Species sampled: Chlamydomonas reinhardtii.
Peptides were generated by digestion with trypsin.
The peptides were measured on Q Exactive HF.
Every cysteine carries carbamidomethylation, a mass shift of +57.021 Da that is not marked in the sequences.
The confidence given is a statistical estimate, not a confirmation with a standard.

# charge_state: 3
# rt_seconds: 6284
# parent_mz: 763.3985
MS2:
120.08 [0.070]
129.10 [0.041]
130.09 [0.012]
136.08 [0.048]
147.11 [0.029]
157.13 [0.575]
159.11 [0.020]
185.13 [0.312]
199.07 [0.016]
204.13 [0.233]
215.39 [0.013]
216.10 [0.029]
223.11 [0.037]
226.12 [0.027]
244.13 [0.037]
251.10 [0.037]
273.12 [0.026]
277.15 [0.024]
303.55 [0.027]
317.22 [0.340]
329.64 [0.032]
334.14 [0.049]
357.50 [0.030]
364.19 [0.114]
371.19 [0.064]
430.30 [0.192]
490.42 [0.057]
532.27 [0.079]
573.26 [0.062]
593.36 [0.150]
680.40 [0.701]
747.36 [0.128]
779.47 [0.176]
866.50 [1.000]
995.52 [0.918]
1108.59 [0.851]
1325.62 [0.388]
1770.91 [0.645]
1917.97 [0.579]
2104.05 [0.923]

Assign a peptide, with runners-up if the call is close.
AIADFGSQDKFLESVSYLLGK 0.99

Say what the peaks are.
| m/z | ion |
|---|---|
| 120.08 | immonium F |
| 129.10 | y1-H2O+ |
| 130.09 | y1-NH3+ |
| 136.08 | immonium Y |
| 147.11 | y1+ |
| 157.13 | a2+ |
| 159.11 | y3++ |
| 185.13 | b2+ |
| 204.13 | y2+ |
| 216.10 | int. SQ |
| 223.11 | int. SY-CO |
| 244.13 | int. DK |
| 251.10 | int. SY |
| 273.12 | int. GSQ |
| 277.15 | int. YL |
| 317.22 | y3+ |
| 334.14 | int. ADF |
| 364.19 | int. SYL |
| 371.19 | b4+ |
| 430.30 | y4+ |
| 593.36 | y5+ |
| 680.40 | y6+ |
| 779.47 | y7+ |
| 866.50 | y8+ |
| 1770.91 | y16+ |
| 1917.97 | y17+ |
| 2104.05 | y19+ |